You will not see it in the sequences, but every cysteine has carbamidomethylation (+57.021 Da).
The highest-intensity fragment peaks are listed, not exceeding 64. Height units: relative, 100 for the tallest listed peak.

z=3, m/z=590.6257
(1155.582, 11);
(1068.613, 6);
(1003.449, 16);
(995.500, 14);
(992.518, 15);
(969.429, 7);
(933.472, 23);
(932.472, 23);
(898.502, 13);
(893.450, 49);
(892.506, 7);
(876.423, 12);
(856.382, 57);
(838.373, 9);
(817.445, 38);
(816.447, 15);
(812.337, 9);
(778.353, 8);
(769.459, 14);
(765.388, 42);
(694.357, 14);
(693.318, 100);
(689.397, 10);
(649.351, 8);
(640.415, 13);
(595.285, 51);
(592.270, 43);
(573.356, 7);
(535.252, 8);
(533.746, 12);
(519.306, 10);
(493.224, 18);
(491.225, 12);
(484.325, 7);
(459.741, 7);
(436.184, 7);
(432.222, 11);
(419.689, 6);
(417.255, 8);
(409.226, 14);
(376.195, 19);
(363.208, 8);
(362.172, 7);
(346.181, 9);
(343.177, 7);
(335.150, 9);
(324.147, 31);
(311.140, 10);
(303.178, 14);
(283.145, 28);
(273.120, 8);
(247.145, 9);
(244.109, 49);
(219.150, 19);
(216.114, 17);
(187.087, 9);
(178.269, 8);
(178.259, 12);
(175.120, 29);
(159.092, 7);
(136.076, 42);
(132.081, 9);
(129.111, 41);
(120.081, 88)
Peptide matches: {"GWVSGQYVQAVYEQR": "99%"}
Modified residues: none
Chemical formula: C80H116N22O24
Mass error: +1.1 ppm
Matched intensity: 32%
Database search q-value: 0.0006
Protein match: Hypothetical conserved protein (RHE_CH00147, Q2KDW4)
Fragment ions:
136.076	immonium Y
159.092	immonium W
175.120	y1
216.114	a2
244.109	b2
273.120	SGQ internal
303.178	y2
343.177	b3
432.222	y3
436.184	SGQY internal
595.285	y4
694.357	y5
765.388	y6
778.353	b7
876.423	y7-NH3
893.450	y7
992.518	y8
1155.582	y9

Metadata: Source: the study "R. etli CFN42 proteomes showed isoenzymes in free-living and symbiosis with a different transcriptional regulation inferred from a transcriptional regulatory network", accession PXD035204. The biological material was derived from Rhizobium etli CFN 42. Conditions of this sample: strain: CFN42; material: free-living cells; setting: free-living culture; time: 6 h growth; medium: minimal medium with ammonium chloride and succinate. The digesting enzyme was trypsin. Instrument used: LTQ. Fragmentation used: HCD.